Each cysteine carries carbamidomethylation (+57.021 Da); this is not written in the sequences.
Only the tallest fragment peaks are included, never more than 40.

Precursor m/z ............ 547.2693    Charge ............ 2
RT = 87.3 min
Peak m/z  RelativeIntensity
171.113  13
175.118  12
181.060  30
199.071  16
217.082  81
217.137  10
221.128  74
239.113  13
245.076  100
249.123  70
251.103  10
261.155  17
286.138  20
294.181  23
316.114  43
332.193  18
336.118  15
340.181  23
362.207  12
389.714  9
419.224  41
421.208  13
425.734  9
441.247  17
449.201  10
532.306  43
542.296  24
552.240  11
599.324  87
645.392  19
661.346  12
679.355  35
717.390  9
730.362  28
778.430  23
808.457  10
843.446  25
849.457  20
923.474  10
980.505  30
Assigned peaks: 245.076 [b(2)], 217.082 [a(2)], 316.114 [b(3)], 679.355 [y(5)], 542.296 [y(4)], 294.181 [y(2)], 340.181 [y(5)(2+)], 778.430 [y(6)], 849.457 [y(7)], 441.247 [y(3)], 661.346 [y(5)-18], 552.240 [b(5)], 389.714 [y(6)(2+)]
Matches:
#1 DEAVHTFFK, probability 99%
Mods: none
Molecular formula: C51H72N12O15
Calculated mass: 1092.5240 Da
Explained intensity: 39%
From protein: Dihydroxy-acid dehydratase (ilvD, Q9I6E0)
Protein positions: 369-377
Organism: Pseudomonas aeruginosa
Precursor neutral mass: 1092.524 Da
Residues whose order the peaks leave open: D1-E2, F8-K9
Likely also present: IGDYIISAGGK [z=2] - 171.113 [b(2)], 261.155 [y(3)], 286.138 [b(3)], 332.193 [y(4)], 419.224 [y(5)], 449.201 [b(4)], 532.306 [y(6)], 645.392 [y(7)], 808.457 [y(8)], 980.505 [y(10)]

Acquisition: The biological source of the sample is Pseudomonas aeruginosa PAO1. Experimental condition: material: cells; medium: M9 minimal medium; time: 16 h (mid-log phase). Protein cleavage by trypsin. Acquired on Q Exactive.